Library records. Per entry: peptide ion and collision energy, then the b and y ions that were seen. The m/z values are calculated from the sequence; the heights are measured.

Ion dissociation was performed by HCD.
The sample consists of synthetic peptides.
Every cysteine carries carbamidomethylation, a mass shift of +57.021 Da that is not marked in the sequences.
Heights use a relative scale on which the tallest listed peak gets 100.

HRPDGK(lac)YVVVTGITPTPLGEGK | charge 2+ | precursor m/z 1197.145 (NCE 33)
[147.113 7] <y1>
[204.134 16] <y2>
[294.167 28] <b2>
[333.177 10] <y3>
[390.198 35] <y4>
[503.282 11] <y5>
[506.247 46] <b4>
[600.335 100] <y6>
[798.431 67] <b14(2+)>
[798.436 67] <y8>
[899.483 22] <y9>
[926.448 10] <b7>
[1170.636 11] <y12>
[1223.653 15] <b10>
[1467.842 20] <y15>

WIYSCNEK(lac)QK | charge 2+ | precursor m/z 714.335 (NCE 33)
[147.113 19] <y1>
[275.171 16] <y2>
[300.171 100] <b2>
[463.234 16] <b3>
[475.287 64] <y3>
[604.330 27] <y4>
[718.373 48] <y5>

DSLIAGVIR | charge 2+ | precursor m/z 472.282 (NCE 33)
[175.119 19] <y1>
[203.066 12] <b2>
[288.203 5] <y2>
[316.150 17] <b3>
[387.271 3] <y3>
[429.234 2] <b4>
[444.293 32] <y4>
[515.330 100] <y5>
[628.414 57] <y6>
[741.498 11] <y7>

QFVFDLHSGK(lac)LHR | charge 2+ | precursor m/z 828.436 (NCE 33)
[175.119 52] <y1>
[276.134 47] <b2>
[312.178 13] <y2>
[375.203 31] <b3>
[425.262 15] <y3>
[453.749 26] <y7(2+)>
[510.291 15] <y8(2+)>
[567.804 9] <y9(2+)>
[641.339 26] <y10(2+)>
[682.399 36] <y5>
[690.873 14] <y11(2+)>
[750.382 10] <b6>
[764.407 7] <y12(2+)>
[769.432 94] <y6>
[906.490 100] <y7>
[974.473 9] <b8>
[1019.574 54] <y8>
[1134.601 52] <y9>
[1281.670 88] <y10>
[1380.738 34] <y11>

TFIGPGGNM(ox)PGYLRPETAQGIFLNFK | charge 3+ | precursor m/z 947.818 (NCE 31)
[147.113 9] <y1>
[249.123 100] <b2>
[261.158 3] <y4(2+)>
[294.181 19] <y2>
[362.207 8] <b3>
[408.224 20] <y3>
[419.229 3] <b4>
[521.308 12] <y4>
[668.377 14] <y5>
[744.367 1] <b8>
[760.915 5] <y13(2+)>
[781.461 3] <y6>
[817.457 5] <y14(2+)>
[838.482 8] <y7>
[891.403 1] <b9>
[927.499 5] <y16(2+)>
[966.541 4] <y8>
[976.025 50] <y17(2+)>
[988.456 1] <b10>
[1049.543 5] <y18(2+)>
[1106.565 3] <y19(2+)>
[1135.075 10] <y20(2+)>
[1138.625 4] <y10>
[1161.073 1] <b22(2+)>
[1163.586 20] <y21(2+)>
[1212.112 8] <y22(2+)>
[1240.623 39] <y23(2+)>
[1267.668 1] <y11>
[1297.165 6] <y24(2+)>
[1321.625 1] <b13>
[1364.721 12] <y12>
[1520.822 1] <y13>
[1951.044 1] <y17>

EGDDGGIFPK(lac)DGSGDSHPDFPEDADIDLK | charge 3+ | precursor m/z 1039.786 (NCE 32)
[147.113 8] <y1>
[187.071 1] <b2>
[260.197 18] <y2>
[302.098 1] <b3>
[375.224 4] <y3>
[417.125 8] <b4>
[488.308 10] <y4>
[531.168 10] <b6>
[603.335 5] <y5>
[644.252 17] <b7>
[674.372 14] <y6>
[756.354 2] <y13(2+)>
[760.313 2] <b15(2+)>
[789.399 5] <y7>
[791.321 9] <b8>
[799.870 1] <y14(2+)>
[857.384 6] <y15(2+)>
[872.358 4] <b17(2+)>
[918.441 1] <y8>
[957.921 19] <y18(2+)>
[1100.459 3] <b21(2+)>
[1115.493 12] <y20(2+)>
[1162.563 8] <y10>
[1164.019 100] <y21(2+)>
[1203.516 5] <b11>
[1237.553 42] <y22(2+)>
[1294.095 5] <y23(2+)>
[1322.606 7] <y24(2+)>
[1347.570 2] <b13>
[1351.117 2] <y25(2+)>
[1372.068 1] <b26(2+)>
[1374.642 25] <y12>
[1408.630 2] <y26(2+)>
[1511.701 2] <y13>
[1519.618 2] <b15>
[1598.733 4] <y14>
[1770.782 2] <y16>
[1914.835 1] <y18>

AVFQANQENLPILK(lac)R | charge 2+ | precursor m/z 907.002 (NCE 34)
[171.113 15] <b2>
[175.119 43] <y1>
[318.181 9] <b3>
[375.235 22] <y2>
[446.240 16] <b4>
[488.319 22] <y3>
[517.277 7] <b5>
[601.403 5] <y4>
[698.456 100] <y5>
[811.540 19] <y6>
[888.421 2] <b8>
[925.583 35] <y7>
[1054.625 33] <y8>
[1182.684 23] <y9>
[1296.727 42] <y10>
[1367.764 41] <y11>
[1495.823 7] <y12>
[1642.891 4] <y13>

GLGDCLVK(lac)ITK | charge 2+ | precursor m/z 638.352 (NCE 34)
[147.113 23] <y1>
[171.113 61] <b2>
[228.134 16] <b3>
[248.160 53] <y2>
[330.718 1] <y5(2+)>
[343.161 11] <b4>
[361.245 39] <y3>
[387.260 1] <y6(2+)>
[503.192 16] <b5>
[514.776 1] <b9(2+)>
[553.300 1] <y9(2+)>
[561.361 100] <y4>
[616.276 2] <b6>
[660.429 99] <y5>
[715.344 2] <b7>
[773.513 63] <y6>
[915.460 10] <b8>
[1028.544 1] <b9>
[1105.592 23] <y9>

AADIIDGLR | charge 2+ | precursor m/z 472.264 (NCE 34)
[143.081 45] <b2>
[175.119 61] <y1>
[258.108 70] <b3>
[288.203 7] <y2>
[345.224 97] <y3>
[371.193 5] <b4>
[460.251 51] <y4>
[573.336 100] <y5>
[686.420 45] <y6>
[801.446 78] <y7>
[872.484 7] <y8>

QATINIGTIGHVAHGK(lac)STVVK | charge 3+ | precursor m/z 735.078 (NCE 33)
[147.113 44] <y1>
[173.128 9] <y3(2+)>
[200.103 45] <b2>
[246.181 38] <y2>
[301.151 24] <b3>
[345.250 7] <y3>
[446.297 7] <y4>
[528.278 5] <b5>
[533.329 12] <y5>
[617.849 19] <y11(2+)>
[646.359 20] <y12(2+)>
[702.902 9] <y13(2+)>
[733.445 6] <y6>
[735.894 6] <b15(2+)>
[753.425 7] <y14(2+)>
[781.936 100] <y15(2+)>
[790.467 42] <y7>
[838.478 35] <y16(2+)>
[879.468 7] <b17(2+)>
[895.500 63] <y17(2+)>
[927.526 39] <y8>
[952.042 13] <y18(2+)>
[998.563 72] <y9>
[1002.565 18] <y19(2+)>
[1097.631 24] <y10>
[1234.690 15] <y11>
[1291.712 29] <y12>
[1404.796 6] <y13>
[1562.865 10] <y15>

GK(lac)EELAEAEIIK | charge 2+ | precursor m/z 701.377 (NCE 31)
[147.113 26] <y1>
[258.145 100] <b2>
[260.197 16] <y2>
[373.281 13] <y3>
[387.187 38] <b3>
[415.201 6] <b7(2+)>
[443.766 2] <y8(2+)>
[502.324 10] <y4>
[516.230 21] <b4>
[573.361 26] <y5>
[628.324 4] <b11(2+)>
[629.314 6] <b5>
[672.866 3] <y11(2+)>
[700.351 7] <b6>
[773.440 62] <y7>
[829.394 3] <b7>
[886.524 36] <y8>
[900.431 1] <b8>
[1015.567 41] <y9>
[1144.610 55] <y10>

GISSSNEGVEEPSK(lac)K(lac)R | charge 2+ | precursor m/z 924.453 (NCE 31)
[171.113 16] <b2>
[175.119 16] <y1>
[258.145 8] <b3>
[345.177 1] <b4>
[375.235 16] <y2>
[432.209 1] <b5>
[546.252 2] <b6>
[575.351 5] <y3>
[651.830 1] <y10(2+)>
[662.383 5] <y4>
[675.294 7] <b7>
[708.852 1] <y11(2+)>
[732.316 2] <b8>
[759.436 100] <y5>
[795.884 1] <y13(2+)>
[831.384 2] <b9>
[839.400 1] <y14(2+)>
[888.479 38] <y6>
[960.427 2] <b10>
[1017.521 68] <y7>
[1089.469 1] <b11>
[1116.589 13] <y8>
[1173.611 62] <y9>
[1186.522 1] <b12>
[1273.554 1] <b13>
[1302.654 19] <y10>
[1416.697 8] <y11>
[1473.670 1] <b14>
[1503.729 7] <y12>
[1590.761 4] <y13>
[1677.793 1] <y14>

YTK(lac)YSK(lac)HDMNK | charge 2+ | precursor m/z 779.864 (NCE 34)
[147.113 21] <y1>
[261.156 27] <y2>
[265.118 17] <b2>
[392.196 22] <y3>
[465.234 28] <b3>
[507.223 28] <y4>
[547.750 5] <y8(2+)>
[584.269 3] <b8(2+)>
[644.282 50] <y5>
[647.808 24] <y9(2+)>
[698.332 31] <y10(2+)>
[844.398 22] <y6>
[931.430 85] <y7>
[1052.505 3] <b7>
[1094.494 100] <y8>
[1167.532 20] <b8>
[1294.610 46] <y9>
[1298.572 8] <b9>
[1395.657 10] <y10>
[1412.615 7] <b10>